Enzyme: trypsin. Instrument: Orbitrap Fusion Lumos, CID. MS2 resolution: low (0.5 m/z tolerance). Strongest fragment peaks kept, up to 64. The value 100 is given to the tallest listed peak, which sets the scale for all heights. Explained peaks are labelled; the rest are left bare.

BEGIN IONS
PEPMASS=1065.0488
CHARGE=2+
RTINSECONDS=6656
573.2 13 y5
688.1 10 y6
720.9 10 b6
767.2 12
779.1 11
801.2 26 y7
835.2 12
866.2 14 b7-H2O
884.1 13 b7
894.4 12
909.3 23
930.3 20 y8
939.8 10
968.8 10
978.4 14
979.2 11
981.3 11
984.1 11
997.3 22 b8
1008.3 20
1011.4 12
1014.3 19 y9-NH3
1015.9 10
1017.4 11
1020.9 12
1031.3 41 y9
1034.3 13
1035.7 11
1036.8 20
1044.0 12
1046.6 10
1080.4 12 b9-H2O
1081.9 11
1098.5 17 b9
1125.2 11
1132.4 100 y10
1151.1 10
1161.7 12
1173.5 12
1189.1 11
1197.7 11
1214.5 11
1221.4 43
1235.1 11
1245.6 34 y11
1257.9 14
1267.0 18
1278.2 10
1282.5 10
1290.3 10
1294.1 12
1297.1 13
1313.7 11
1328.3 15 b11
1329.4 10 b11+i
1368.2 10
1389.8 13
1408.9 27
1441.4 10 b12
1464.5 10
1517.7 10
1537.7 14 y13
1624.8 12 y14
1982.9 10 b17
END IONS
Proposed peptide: YIDLSEYITTELDAELLK, 99%
Modified residues: none; Chemical formula: C97H153N19O34; Calculated monoisotopic mass: 2128.0827 Da; Error: +0.1 ppm; Neutral mass: 2128.083 Da; Residues whose order the peaks leave open: Y1-L4, A14-L17